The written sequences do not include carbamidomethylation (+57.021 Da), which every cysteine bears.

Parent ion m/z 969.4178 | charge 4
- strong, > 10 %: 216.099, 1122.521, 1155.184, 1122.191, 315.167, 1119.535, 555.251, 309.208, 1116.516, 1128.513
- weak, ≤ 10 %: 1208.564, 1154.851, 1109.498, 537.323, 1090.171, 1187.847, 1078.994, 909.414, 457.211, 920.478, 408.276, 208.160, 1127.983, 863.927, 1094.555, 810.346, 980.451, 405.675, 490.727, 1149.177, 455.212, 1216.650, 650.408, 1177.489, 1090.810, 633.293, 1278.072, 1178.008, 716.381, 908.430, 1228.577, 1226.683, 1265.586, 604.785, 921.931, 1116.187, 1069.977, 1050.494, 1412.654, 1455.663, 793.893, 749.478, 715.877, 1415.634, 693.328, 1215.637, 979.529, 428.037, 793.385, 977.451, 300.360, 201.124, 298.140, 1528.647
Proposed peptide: SQVPPFDSHEVAEVGFS(ph)S(ph)NDDEDK(+4)DDDVIEVTGK(+4)
Reliability: medium, 70%
Could also be: SQVPPFDS(ph)HEVAEVGFS(ph)SNDDEDK(+4)DDDVIEVTGK(+4) (very low, 10%); SQVPPFDS(ph)HEVAEVGFSS(ph)NDDEDK(+4)DDDVIEVTGK(+4) (very low, 10%)
Observed mass: 3873.642 Da
Ions assigned under the best match:
208.160,y2+
309.208,y3+
408.276,y4+
537.323,y5+
650.408,y6+
749.478,y7+
979.529,y9+
1094.555,y10+
1226.683,y11+
793.385,y14++
216.099,b2+
315.167,b3+
1127.983,y20-H3PO4++
298.140,b3-NH3+
977.451,b9-H2O+
457.211,int PPFD
793.893,y14++ M+1

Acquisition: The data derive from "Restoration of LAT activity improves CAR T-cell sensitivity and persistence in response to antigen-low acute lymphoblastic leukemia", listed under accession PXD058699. Sampled organism(s): Homo sapiens. Conditions of this sample: strain: Jurkat (CD22BBz CAR clone) co-incubated with NALM6; material: cells; time: 15 min co-incubation; extract: phosphopeptides (TiO2 and Fe-NTA enrichment); fraction: high pH fraction 11. Protease used: trypsin. The instrument was Q Exactive HF-X, and the fragmentation method was HCD.